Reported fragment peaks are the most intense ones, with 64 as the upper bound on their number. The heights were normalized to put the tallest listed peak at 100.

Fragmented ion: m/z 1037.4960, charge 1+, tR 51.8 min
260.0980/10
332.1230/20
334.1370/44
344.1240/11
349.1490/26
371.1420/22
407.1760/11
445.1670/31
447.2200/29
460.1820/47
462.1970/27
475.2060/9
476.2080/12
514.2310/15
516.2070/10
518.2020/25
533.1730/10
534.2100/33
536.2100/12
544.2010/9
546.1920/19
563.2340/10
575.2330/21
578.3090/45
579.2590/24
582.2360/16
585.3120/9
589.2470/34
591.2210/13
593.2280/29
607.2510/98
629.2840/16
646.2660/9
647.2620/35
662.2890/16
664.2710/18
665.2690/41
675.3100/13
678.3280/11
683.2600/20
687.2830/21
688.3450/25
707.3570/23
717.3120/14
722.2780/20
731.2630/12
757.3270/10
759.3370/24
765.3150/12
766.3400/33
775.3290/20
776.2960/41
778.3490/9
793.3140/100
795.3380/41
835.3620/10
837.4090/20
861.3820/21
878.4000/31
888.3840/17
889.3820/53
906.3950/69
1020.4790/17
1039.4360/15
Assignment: AEMQFGELL, confident, 98%
Mods: none; Mass error: -1.2 ppm; Backbone bonds with an ion: 7 of 8; From protein: Tripartite motif-containing protein 16 (TRIM16, O95361); Stretches of unproven order: A1-E2
Peaks accounted for:
332.1230: b3
334.1370: int. FGE
407.1760: int. MQF
447.2200: int. FGEL
460.1820: b4
462.1970: int. QFGE
536.2100: int. EMQF
578.3090: y5
579.2590: a5
589.2470: b5-H2O
607.2510: b5
646.2660: b6-H2O
664.2710: b6
765.3150: a7
776.2960: b7-NH3
793.3140: b7
837.4090: y7
878.4000: a8
888.3840: b8-H2O
906.3950: b8

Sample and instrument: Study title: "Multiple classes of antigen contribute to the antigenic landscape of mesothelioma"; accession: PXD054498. Material from Homo sapiens was analysed. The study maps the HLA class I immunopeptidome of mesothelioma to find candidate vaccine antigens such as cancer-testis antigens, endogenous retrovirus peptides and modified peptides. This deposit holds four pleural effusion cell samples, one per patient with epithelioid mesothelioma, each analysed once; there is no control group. Experimental condition: material: pleural effusion cells; clinical group: epithelioid malignant pleural mesothelioma; extract: HLA class I peptides (W6/32 immunoprecipitation). No enzymatic digestion preceded the measurement of these peptides. The experiment used Bruker Daltonics timsTOF series as its mass spectrometer.